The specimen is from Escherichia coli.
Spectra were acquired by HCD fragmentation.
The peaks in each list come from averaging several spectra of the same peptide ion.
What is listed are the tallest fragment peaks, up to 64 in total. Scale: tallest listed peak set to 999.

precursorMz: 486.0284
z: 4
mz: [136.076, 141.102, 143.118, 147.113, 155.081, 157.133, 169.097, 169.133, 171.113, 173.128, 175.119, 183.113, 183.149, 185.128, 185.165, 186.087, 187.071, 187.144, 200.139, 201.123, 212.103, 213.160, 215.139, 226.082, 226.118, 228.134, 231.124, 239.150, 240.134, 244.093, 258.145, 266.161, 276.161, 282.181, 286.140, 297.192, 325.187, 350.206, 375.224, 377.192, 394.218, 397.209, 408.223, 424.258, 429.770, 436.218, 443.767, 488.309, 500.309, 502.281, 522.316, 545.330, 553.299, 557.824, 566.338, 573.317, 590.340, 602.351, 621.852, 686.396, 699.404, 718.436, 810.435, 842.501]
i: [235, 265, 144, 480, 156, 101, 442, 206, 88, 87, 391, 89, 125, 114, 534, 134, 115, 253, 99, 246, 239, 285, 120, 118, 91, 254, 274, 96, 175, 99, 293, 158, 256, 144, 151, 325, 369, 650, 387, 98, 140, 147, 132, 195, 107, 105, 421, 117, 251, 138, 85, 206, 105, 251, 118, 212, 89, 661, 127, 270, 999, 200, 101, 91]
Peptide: KHQKPVPALN(deam)QPGGIVEK
How sure: near certain
Molecular formula: C87H145N25O25; Share of listed intensity explained: 66%; Source protein: Large ribosomal subunit protein uL24 (rplX, P60624); Position in protein: 44-61; Order not fixed by the main ion series: K1-H2, P5-V6, P7-A8, V16-E17
Ion assignments: y7 699.404, y6 602.351, y7 2+ 350.206, IV-CO internal 185.165, y1 147.113, PA internal 169.097, b8 2+ 443.767, y3 375.224, PGGI internal 325.187, y2-H2O 258.145, IV internal 213.160, PA-CO internal 141.102, GGI internal 228.134, b10 2+ 557.824, b9 2+ 500.309, PGG internal 212.103, y5 545.330, b6 718.436, PGGIV internal 424.258, b2 266.161, PG internal 155.081, PALN(deam) internal 397.209, GI-CO internal 143.118, PAL internal 282.181, b3 394.218, b11 2+ 621.852, y4 488.309, AL internal 185.128, PGGIVE internal 553.299, AL-CO internal 157.133, y8-NH3 810.435, N(deam)Q internal 244.093, b3-NH3 377.192, QP internal 226.118, GI internal 171.113, b4 522.316